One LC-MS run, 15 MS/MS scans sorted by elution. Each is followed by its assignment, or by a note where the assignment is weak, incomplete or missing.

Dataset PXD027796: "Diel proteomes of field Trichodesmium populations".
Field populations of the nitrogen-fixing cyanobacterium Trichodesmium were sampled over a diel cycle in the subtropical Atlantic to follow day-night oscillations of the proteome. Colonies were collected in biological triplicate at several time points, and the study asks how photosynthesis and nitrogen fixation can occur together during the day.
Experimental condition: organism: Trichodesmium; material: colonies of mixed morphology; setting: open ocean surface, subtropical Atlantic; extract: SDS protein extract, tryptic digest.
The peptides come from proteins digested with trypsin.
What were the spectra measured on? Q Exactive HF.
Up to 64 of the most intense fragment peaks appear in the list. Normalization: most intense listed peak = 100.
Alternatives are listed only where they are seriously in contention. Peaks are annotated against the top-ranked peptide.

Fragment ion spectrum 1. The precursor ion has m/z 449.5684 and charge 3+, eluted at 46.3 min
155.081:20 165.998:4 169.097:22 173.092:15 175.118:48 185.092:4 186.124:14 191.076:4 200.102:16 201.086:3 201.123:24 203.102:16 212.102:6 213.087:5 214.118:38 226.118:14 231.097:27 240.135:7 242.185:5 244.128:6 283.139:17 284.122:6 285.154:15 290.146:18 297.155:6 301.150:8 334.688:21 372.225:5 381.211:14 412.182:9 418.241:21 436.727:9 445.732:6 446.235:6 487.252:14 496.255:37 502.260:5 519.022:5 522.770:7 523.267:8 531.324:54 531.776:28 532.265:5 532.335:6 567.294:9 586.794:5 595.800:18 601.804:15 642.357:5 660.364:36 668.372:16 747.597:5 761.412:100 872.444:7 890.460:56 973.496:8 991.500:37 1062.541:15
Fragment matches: 175.118 = y1; 290.146 = y2; 418.241 = y3; 531.324 = y4; 660.364 = y5; 761.412 = y6; 381.211 = y6^2; 890.460 = y7; 445.732 = y7^2; 991.500 = y8; 496.255 = y8^2; 1062.541 = y9; 531.776 = y9^2; 567.294 = y10^2; 595.800 = y11^2; 214.118 = b2; 285.154 = b3; 586.794 = b11^2; 642.357 = y5-H2O; 872.444 = y7-H2O; 436.727 = y7-H2O^2; 973.496 = y8-H2O; 487.252 = y8-H2O^2; 522.770 = y9-H2O^2; 523.267 = y9-NH3^2; 186.124 = a2; 155.081 = internal-AT-H2O; 173.092 = internal-AT; 200.102 = internal-GAA; 203.102 = internal-TE-CO; 213.087 = internal-TE-H2O; 231.097 = internal-TE; 242.185 = internal-LK; 244.128 = internal-KD; 301.150 = internal-GAAT; 446.235 = y7^2 13C
Top candidate: [Carbamidomethyl]-VGAATETELKDR, 90%

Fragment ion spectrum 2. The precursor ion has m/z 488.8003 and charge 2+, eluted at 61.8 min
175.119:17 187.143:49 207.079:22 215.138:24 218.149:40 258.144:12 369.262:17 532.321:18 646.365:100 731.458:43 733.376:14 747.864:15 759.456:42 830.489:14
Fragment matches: 218.149 = y2; 369.262 = b3; 532.321 = b4; 646.365 = b5; 759.456 = b6; 830.489 = b7; 731.458 = a6
Top candidate: R[Methyl]VVYNLAK, 75%; or RVIYNLAK, 10%
More than one peptide fits the precursor and some of the fragments.

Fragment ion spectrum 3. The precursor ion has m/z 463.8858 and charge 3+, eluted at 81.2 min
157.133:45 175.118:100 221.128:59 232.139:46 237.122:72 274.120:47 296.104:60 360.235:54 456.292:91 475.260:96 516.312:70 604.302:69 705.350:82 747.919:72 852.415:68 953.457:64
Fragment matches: no assignments
Top candidate: unidentified

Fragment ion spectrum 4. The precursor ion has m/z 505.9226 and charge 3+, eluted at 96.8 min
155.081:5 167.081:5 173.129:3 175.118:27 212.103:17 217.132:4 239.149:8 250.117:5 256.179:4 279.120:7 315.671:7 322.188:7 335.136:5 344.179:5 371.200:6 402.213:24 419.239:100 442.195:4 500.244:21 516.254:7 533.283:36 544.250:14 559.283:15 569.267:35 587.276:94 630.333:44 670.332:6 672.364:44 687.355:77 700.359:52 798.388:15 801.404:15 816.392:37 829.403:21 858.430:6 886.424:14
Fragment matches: no assignments
Top candidate: no reliable match

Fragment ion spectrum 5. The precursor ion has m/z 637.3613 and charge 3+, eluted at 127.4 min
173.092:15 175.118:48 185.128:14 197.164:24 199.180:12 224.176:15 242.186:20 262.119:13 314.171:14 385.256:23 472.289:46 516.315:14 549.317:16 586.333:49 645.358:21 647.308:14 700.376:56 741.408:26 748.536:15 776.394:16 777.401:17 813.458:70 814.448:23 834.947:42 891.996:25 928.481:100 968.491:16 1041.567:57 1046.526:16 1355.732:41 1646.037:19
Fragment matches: 175.118 = y1; 385.256 = y3; 472.289 = y4; 586.333 = y5; 700.376 = y6; 813.458 = y7; 928.481 = y8; 1041.567 = y9; 1355.732 = y12; 834.947 = y15^2; 242.186 = b2; 741.408 = b7; 549.317 = b10^2; 224.176 = b2-H2O; 314.171 = internal-LGE[Methyl]
Top candidate: KLGE[Methyl]IGEKLDLNNSPLR, 75%; or KLGEIGE[Methyl]KLDLNNSPLR, 10%
The fragments leave the site open.

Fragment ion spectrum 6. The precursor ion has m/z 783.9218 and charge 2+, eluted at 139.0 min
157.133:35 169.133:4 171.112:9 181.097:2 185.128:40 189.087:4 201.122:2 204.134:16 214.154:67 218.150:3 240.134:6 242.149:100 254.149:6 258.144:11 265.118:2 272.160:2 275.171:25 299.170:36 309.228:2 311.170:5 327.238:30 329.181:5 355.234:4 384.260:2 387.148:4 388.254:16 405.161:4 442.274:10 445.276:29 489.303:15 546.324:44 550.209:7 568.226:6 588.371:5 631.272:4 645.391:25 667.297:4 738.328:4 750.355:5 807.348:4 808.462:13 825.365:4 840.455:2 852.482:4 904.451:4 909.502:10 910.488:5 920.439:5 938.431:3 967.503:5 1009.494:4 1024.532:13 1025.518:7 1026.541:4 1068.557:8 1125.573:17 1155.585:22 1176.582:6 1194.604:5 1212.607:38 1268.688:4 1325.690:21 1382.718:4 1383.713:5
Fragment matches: no assignments
Top candidate: not identified

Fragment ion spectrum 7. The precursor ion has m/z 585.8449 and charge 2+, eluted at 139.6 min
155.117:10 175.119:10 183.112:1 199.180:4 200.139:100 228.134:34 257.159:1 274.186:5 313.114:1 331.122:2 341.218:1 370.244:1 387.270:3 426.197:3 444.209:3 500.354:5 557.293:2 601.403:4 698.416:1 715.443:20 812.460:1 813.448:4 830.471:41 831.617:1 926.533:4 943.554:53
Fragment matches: 175.119 = y1; 274.186 = y2; 387.270 = y3; 500.354 = y4; 715.443 = y6; 830.471 = y7; 943.554 = y8; 228.134 = b2; 341.218 = b3; 557.293 = b5; 257.159 = y2-NH3; 370.244 = y3-NH3; 698.416 = y6-NH3; 812.460 = y7-H2O; 813.448 = y7-NH3; 926.533 = y8-NH3; 200.139 = a2; 313.114 = internal-DTN-H2O; 331.122 = internal-DTN; 444.209 = internal-LDTN
Top candidate: [Carbamidomethyl]-IGLDTNILVR, 70%

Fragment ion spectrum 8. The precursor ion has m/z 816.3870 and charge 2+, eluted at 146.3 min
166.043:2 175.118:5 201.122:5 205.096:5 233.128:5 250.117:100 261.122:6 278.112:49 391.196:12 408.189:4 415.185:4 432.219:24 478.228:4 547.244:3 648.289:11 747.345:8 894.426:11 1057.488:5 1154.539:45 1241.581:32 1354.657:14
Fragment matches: 175.118 = y1; 432.219 = y3; 547.244 = y4; 648.289 = y5; 894.426 = y7; 1057.488 = y8; 1154.539 = y9; 1241.581 = y10; 1354.657 = y11; 278.112 = b2; 391.196 = b3; 478.228 = b4; 250.117 = a2; 201.122 = internal-LS; 233.128 = internal-PY-CO; 261.122 = internal-PY; 408.189 = internal-PYF
Top candidate: [Carbamidomethyl]-GYLSPYFVTDQER, 70%

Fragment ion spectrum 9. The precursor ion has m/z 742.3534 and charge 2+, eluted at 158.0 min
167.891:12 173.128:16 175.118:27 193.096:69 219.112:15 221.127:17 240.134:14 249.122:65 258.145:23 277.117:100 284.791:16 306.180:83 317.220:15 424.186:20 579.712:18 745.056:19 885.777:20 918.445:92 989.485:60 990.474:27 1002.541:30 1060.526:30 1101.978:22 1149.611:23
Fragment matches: no assignments
Top candidate: not identified

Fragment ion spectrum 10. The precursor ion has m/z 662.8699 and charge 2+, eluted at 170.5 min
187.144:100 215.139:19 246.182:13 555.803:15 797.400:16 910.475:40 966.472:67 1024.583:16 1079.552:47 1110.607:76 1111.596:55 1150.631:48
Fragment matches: 246.182 = y2; 797.400 = y7; 910.475 = y8; 1110.607 = y10; 555.803 = y10^2; 215.139 = b2; 966.472 = b9; 1079.552 = b10; 187.144 = a2
Top candidate: TLSLLEASELVK with a sodium ion in place of a proton (+21.982 Da); the site is not settled, 40%

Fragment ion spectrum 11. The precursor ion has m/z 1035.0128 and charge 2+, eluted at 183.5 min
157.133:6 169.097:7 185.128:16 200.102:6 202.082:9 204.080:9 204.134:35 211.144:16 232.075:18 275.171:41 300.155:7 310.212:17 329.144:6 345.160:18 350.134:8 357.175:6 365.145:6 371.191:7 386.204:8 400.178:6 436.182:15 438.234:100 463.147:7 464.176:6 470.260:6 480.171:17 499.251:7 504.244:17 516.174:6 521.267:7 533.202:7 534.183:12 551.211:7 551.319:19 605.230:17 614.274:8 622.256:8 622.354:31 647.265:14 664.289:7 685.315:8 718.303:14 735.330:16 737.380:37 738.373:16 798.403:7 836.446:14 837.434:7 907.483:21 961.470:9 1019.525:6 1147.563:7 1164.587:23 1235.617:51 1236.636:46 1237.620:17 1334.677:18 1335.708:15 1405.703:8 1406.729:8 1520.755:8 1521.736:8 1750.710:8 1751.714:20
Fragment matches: no assignments
Top candidate: unknown

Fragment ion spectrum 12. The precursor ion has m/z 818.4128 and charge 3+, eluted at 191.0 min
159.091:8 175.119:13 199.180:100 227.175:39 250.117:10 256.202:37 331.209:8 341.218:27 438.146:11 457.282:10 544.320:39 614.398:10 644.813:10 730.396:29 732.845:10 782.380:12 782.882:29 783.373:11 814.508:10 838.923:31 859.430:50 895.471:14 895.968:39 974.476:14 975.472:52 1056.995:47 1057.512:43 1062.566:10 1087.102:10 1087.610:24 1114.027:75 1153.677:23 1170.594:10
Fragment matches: 175.119 = y1; 544.320 = y6; 730.396 = y7; 859.430 = y8; 838.923 = y17^2; 895.471 = y18^2; 975.472 = y19^2; 1056.995 = y20^2; 1114.027 = y21^2; 1170.594 = y22^2; 227.175 = b2; 341.218 = b3; 199.180 = a2; 438.146 = internal-NYC[Carbamidomethyl]; 159.091 = imm W
Top candidate: LINYC[Carbamidomethyl]LVVGGTGPLDEWGIAGAR, carrying a sodium ion in place of a proton (+21.982 Da) at an undetermined site, 40%

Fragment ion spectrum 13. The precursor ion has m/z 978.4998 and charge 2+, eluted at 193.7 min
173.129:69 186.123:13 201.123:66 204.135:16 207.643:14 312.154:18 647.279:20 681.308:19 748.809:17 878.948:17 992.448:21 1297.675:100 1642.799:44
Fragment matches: 204.135 = y2; 1297.675 = y12; 1642.799 = y15; 201.123 = b2; 992.448 = b9; 186.123 = y2-H2O; 173.129 = a2
Top candidate: SLLDTEPVDLLIGNSYGK with a sodium ion in place of a proton (+21.982 Da) (unlocalised), 40%

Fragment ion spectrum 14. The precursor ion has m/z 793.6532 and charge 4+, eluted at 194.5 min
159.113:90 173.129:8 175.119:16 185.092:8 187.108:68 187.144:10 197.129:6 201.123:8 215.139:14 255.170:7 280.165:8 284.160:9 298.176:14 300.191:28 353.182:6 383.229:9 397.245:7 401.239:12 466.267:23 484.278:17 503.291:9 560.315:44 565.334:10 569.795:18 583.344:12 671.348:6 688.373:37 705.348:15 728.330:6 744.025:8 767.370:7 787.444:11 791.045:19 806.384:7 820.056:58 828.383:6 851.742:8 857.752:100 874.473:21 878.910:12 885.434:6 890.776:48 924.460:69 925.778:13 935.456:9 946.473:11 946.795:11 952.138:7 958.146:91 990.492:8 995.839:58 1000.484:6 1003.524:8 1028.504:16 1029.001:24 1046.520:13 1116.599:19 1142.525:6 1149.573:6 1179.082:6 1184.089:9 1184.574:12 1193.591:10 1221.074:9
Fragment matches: 175.119 = y1; 503.291 = y4; 560.315 = y5; 688.373 = y6; 787.444 = y7; 874.473 = y8; 1003.524 = y9; 1116.599 = y10; 806.384 = y15^2; 705.348 = y20^3; 767.370 = y22^3; 791.045 = y23^3; 857.752 = y25^3; 890.776 = y26^3; 924.460 = y27^3; 958.146 = y28^3; 995.839 = y29^3; 187.108 = b2; 300.191 = b3; 401.239 = b4; 1028.504 = b21^2; 1149.573 = b23^2; 671.348 = y6-NH3; 383.229 = b4-H2O; 484.278 = b5-H2O; 583.344 = b6-H2O; 1184.089 = b24-H2O^2; 1184.574 = b24-NH3^2; 159.113 = a2; 173.129 = internal-TV-CO; 185.092 = internal-PS; 187.144 = internal-IT-CO; 197.129 = internal-IT-H2O; 201.123 = internal-TV; 215.139 = internal-IT; 1029.001 = b21^2 13C
Top candidate: SVITTVVTAADAAGRFPSSSDLESVQGSIQR plus a sodium ion in place of a proton (+21.982 Da), site not determined, 90%

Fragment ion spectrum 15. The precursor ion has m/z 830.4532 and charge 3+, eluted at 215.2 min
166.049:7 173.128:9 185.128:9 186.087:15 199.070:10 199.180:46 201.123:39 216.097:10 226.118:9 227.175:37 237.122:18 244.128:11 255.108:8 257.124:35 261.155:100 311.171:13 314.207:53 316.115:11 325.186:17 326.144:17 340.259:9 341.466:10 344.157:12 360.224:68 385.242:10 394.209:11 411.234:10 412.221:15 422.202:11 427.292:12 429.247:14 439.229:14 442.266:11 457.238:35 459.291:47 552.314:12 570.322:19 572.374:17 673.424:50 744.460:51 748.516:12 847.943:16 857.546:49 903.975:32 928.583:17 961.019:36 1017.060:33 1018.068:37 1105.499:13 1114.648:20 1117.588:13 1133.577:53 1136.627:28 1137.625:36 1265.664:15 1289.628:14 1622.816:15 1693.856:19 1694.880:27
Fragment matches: 261.155 = y2; 360.224 = y3; 459.291 = y4; 572.374 = y5; 673.424 = y6; 744.460 = y7; 857.546 = y8; 928.583 = y9; 1136.627 = y11; 1265.664 = y12; 1622.816 = y15; 1693.856 = y16; 903.975 = y17^2; 1017.060 = y19^2; 257.124 = b3; 344.157 = b4; 457.238 = b5; 570.322 = b6; 244.128 = y2-NH3; 442.266 = y4-NH3; 326.144 = b4-H2O; 439.229 = b5-H2O; 552.314 = b6-H2O; 429.247 = a5; 173.128 = internal-SL-CO; 185.128 = internal-IA; 186.087 = internal-GQ; 199.180 = internal-LL-CO; 201.123 = internal-SL; 216.097 = internal-QS; 227.175 = internal-LL; 314.207 = internal-SLL; 316.115 = internal-AED; 340.259 = internal-LLI; 385.242 = internal-ATLV; 427.292 = internal-SLLI; 1137.625 = y11 13C
Top candidate: AGQSLLIIAEDIEGEALATLVVNK with a sodium ion in place of a proton (+21.982 Da); the site is not settled, 90%